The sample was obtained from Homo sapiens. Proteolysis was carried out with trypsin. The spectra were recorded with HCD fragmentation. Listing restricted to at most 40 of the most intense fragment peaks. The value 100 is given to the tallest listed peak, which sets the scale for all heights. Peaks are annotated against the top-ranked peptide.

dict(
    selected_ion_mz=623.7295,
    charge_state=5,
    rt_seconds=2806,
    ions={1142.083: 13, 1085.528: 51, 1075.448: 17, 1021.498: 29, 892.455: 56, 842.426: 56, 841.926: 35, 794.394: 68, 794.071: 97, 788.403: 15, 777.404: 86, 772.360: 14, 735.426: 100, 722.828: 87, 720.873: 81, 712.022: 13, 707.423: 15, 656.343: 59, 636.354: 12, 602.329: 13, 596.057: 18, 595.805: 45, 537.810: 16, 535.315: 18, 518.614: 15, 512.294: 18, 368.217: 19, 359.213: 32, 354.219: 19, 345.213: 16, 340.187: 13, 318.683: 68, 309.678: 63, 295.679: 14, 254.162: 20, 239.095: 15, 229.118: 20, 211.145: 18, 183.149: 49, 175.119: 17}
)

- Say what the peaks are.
  175.119 = y1; 512.294 = y4; 656.343 = y10++; 720.873 = y11++; 777.404 = y12++; 518.614 = y12+++; 841.926 = y13++; 892.455 = y14++; 1085.528 = y17++; 1142.083 = y18++; 794.071 = y19+++; 535.315 = b4; 636.354 = b5; 318.683 = b5++; 735.426 = b6; 368.217 = b6++; 537.810 = b9++; 602.329 = b10++; 309.678 = b5-H2O++; 359.213 = b6-H2O++; 183.149 = internal-PL-CO; 211.145 = internal-PL; 340.187 = internal-PLE; 842.426 = y13++ isotope

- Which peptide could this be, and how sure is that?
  {"LRQHTVPLEEQTELESERLWQHVTR": 0.99}